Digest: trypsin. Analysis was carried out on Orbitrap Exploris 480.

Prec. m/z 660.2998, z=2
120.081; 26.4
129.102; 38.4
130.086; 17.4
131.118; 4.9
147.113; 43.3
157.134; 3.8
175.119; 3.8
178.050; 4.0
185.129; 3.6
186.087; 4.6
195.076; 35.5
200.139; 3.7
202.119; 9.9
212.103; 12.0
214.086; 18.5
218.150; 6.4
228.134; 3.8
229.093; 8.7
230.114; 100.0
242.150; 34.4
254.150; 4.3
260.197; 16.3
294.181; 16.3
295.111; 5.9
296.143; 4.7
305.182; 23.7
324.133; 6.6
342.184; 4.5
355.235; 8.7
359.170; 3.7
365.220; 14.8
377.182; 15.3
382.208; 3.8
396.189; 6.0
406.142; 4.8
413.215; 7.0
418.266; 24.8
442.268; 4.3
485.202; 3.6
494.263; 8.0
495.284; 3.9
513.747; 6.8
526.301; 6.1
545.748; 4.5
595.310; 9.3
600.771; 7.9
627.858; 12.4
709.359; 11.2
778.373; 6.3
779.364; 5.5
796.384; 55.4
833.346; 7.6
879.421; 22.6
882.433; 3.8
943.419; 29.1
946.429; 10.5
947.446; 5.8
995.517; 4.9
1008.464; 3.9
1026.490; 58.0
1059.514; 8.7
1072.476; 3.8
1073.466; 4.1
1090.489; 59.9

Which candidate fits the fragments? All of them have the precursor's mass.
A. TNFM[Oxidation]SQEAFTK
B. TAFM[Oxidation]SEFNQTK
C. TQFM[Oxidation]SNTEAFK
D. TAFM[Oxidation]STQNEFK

It's C: TQFM[Oxidation]SNTEAFK. For the b and y ions, the match counts are 2 for A, 1 for B, 12 for C and 2 for D.

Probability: 0.99
Ion assignments: 230.11 is b2+ | 1090.49 is y9+ | 1026.49 is y9-CH4SO+ | 796.38 is y7+ | 147.11 is y1+ | 129.10 is y1-H2O+ | 943.42 is y8+ | 120.08 is Imm-F | 879.42 is y8-CH4SO+ | 130.09 is y1-NH3+ | 294.18 is y2+ | 377.18 is b3+ | 365.22 is y3+ | 212.10 is b2-H2O+ | 709.36 is y6+ | 202.12 is a2+ | 595.31 is y5+ | 494.26 is y4+ | 600.77 is y10-H2O++ | 513.75 is y9-CH4SO++ | 778.37 is y7-H2O+ | 295.11 is int. FM[Oxidation] | 779.36 is y7-NH3+ | 545.75 is y9++ | 1073.47 is y9-NH3+ | 1072.48 is y9-H2O+ | 359.17 is b3-H2O+